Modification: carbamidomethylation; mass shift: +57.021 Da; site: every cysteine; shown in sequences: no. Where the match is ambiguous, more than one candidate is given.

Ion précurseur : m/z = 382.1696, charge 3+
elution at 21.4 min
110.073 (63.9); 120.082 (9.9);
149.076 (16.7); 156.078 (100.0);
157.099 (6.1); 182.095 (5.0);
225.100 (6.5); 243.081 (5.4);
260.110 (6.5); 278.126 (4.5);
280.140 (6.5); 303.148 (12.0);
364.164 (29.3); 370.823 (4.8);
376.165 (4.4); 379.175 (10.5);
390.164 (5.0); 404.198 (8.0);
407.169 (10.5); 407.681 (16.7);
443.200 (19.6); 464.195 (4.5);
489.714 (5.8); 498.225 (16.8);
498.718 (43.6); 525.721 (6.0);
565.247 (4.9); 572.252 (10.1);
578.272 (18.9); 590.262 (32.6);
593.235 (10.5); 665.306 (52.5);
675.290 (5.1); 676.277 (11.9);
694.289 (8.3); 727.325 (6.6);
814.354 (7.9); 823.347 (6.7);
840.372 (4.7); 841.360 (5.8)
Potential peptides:
#1 MQASHGETFH 99%
Monoisotopic mass: 1143.4767 Da
Precursor mass error: +8.9 ppm
Matched intensity: 66%
Bonds covered: 7 of 9
From protein: Semaphorin-7A (SEMA7A, O75326)
Residues: 416-425
Taxon: Homo sapiens
Residues whose order the peaks leave open: M1-Q2, G6-E7
Peak assignments: Imm-H (110.073); Imm-F (120.082); y1 (156.078); internal-SH (225.100); b2-NH3 (243.081); b2 (260.110); b5^2+ (278.126); y2 (303.148); y6^2+ (364.164); precursor-H2O^3+ (376.165); y3 (404.198); y7^2+ (407.681); y8^2+ (443.200); y9-H2O^2+ (498.225); y9-NH3^2+ (498.718); y5-H2O (572.252); y5 (590.262); y6 (727.325); y7 (814.354)

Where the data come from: Sample from Homo sapiens. Precursor fragmentation: HCD.